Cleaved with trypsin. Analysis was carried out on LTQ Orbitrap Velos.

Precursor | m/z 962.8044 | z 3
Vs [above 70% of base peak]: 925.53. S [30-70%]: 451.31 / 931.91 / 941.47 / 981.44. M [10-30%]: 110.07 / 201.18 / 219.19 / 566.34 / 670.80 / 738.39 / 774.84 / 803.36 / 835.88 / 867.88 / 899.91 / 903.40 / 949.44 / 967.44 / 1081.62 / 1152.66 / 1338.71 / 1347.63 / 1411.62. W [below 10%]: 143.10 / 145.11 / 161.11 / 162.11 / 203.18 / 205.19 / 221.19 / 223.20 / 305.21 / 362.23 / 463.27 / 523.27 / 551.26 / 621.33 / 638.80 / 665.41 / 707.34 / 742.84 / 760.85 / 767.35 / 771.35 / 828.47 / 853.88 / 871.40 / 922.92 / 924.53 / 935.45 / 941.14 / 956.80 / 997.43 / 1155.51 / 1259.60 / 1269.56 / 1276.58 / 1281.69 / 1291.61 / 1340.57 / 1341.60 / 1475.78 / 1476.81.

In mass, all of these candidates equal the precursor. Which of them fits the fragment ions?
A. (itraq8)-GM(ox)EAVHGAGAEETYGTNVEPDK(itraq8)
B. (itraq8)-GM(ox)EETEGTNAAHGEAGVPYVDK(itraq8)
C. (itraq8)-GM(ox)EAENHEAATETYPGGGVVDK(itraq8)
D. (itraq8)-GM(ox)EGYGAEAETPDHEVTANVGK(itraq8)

B fits best.

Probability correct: 0.99
Annotated peaks: 110.07 -> imm H | 305.21 -> intact tag | 362.23 -> b1 | 451.31 -> y1 | 463.27 -> y5 2+ | 566.34 -> y2 | 665.41 -> y3 | 738.39 -> y11 2+ | 767.35 -> b4 | 774.84 -> b12 2+ | 803.36 -> b13 2+ | 828.47 -> y4 | 867.88 -> b14 2+ | 903.40 -> b15 2+ | 925.53 -> y5 | 931.91 -> b16 2+ | 941.47 -> precursor-CH4SO 3+ | 956.80 -> precursor-H2O 3+ | 981.44 -> b17 2+ | 997.43 -> b6 | 1081.62 -> y7 | 1152.66 -> y8 | 1155.51 -> b8 | 1269.56 -> b9 | 1281.69 -> y9 | 1338.71 -> y10 | 1347.63 -> b11-CH4SO | 1411.62 -> b11 | 1475.78 -> y11